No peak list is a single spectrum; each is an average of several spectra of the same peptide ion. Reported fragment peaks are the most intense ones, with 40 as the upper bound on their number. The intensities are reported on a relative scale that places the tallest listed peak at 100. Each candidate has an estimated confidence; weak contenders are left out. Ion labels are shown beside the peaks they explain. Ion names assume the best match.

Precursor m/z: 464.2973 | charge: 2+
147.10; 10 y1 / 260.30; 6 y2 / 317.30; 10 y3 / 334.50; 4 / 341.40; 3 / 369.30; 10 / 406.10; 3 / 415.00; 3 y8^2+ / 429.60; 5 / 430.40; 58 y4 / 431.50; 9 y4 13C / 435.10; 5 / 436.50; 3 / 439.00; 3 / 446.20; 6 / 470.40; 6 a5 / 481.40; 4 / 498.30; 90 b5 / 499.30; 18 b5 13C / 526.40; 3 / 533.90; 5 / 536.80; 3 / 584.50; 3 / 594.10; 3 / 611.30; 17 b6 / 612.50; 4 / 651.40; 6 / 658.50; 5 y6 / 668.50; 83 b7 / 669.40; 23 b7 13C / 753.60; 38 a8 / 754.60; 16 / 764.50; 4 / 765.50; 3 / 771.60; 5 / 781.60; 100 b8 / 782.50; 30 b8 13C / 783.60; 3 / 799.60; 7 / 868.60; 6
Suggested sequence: VLGIDLGIK
Certainty: secure
Species: Schizosaccharomyces pombe

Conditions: Origin (species): Schizosaccharomyces pombe. Spectra were acquired by CID fragmentation. Fragment masses are of low resolution, good to about 0.5 m/z.